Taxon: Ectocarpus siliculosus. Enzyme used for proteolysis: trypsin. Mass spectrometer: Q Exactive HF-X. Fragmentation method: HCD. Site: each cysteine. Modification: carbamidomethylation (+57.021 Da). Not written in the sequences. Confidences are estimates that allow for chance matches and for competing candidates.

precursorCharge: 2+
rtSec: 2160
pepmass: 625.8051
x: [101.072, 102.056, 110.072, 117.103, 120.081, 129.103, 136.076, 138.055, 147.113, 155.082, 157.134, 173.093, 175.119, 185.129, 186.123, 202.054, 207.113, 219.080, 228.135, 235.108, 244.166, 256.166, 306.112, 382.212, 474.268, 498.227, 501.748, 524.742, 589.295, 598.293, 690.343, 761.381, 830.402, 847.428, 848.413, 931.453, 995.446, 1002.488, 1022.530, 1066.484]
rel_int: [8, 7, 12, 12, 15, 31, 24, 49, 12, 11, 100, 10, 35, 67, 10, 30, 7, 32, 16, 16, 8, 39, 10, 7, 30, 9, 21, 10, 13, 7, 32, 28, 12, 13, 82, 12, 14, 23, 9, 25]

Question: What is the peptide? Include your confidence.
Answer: AIAM(+15.99)SATDGLQ(+0.98)R
Estimated confidence: 0.95

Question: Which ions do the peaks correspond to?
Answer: 175.119: y1 | 474.268: y4 | 589.295: y5 | 690.343: y6 | 761.381: y7 | 848.413: y8 | 995.446: y9 | 498.227: y9^2 | 1066.484: y10 | 185.129: b2 | 256.166: b3 | 830.402: y8-18 | 931.453: y9-64 | 1002.488: y10-64 | 524.742: y10-18^2 | 157.134: a2 | 155.082: internal-AT-18 | 173.093: internal-AT | 219.080: internal-AM(+15.99) | 306.112: internal-AM(+15.99)S

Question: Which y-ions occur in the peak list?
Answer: y1, y4, y5, y6, y7, y8, y9 and y10.

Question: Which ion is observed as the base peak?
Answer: mz=157.134; ion=a2; description=the first 2 residues (AI), charge 1+, minus CO

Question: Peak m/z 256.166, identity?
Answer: m/z: 256.166 | Ion: b3 | Description: the first 3 residues (AIA), charge 1+